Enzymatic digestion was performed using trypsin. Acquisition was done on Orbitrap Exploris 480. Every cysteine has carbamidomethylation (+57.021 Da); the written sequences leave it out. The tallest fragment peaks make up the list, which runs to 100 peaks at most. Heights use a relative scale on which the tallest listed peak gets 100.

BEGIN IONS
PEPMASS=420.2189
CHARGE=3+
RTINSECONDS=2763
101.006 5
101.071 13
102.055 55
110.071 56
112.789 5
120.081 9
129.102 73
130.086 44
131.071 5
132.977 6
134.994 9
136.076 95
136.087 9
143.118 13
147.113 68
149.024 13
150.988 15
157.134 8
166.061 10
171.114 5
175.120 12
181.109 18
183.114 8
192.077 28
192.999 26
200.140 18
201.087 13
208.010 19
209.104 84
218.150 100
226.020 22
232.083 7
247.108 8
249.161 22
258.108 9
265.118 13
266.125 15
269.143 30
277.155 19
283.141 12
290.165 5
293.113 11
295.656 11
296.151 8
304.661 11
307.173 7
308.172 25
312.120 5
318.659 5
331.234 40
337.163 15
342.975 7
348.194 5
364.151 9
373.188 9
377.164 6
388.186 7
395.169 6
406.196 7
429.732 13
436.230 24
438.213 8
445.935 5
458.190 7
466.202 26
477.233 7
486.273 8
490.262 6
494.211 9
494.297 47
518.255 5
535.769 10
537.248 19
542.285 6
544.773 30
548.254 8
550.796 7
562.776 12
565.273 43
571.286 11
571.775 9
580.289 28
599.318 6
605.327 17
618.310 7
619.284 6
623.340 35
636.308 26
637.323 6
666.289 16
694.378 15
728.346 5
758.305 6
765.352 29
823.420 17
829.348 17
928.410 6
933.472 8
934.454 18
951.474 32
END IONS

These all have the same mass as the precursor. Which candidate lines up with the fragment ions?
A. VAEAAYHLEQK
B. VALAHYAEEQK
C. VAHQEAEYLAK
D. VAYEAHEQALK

VAHQEAEYLAK, listed as C.

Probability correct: 99%
Annotation: [(101.071, "imm(Q)"), (102.055, "imm(E)"), (110.071, "imm(H)"), (129.102, "y1-H2O"), (130.086, "y1-NH3"), (136.076, "imm(Y)"), (143.118, "a2"), (147.113, "y1"), (171.114, "b2"), (181.109, "AH-CO internal"), (200.140, "y2-H2O"), (201.087, "EA internal"), (209.104, "AH internal"), (218.150, "y2"), (249.161, "YL-CO internal"), (258.108, "QE internal"), (265.118, "EY-CO internal"), (266.125, "HQ internal"), (277.155, "YL internal"), (283.141, "b5^2"), (290.165, "b3-H2O"), (293.113, "EY internal"), (308.172, "b3"), (318.659, "b6^2"), (331.234, "y3"), (337.163, "AHQ internal"), (348.194, "YLA internal"), (364.151, "AEY internal"), (388.186, "EYL-H2O internal"), (395.169, "HQE internal"), (406.196, "EYL internal"), (436.230, "b4"), (458.190, "QEAE internal"), (466.202, "AHQE internal"), (477.233, "AEYL internal"), (494.297, "y4"), (535.769, "y9-H2O^2"), (544.773, "y9^2"), (565.273, "b5"), (571.286, "y10-H2O^2"), (571.775, "y10-NH3^2"), (580.289, "y10^2"), (605.327, "y5-H2O"), (619.284, "b6-NH3"), (623.340, "y5"), (636.308, "b6"), (694.378, "y6"), (765.352, "b7"), (823.420, "y7"), (928.410, "b8"), (933.472, "y8-H2O"), (934.454, "y8-NH3"), (951.474, "y8")]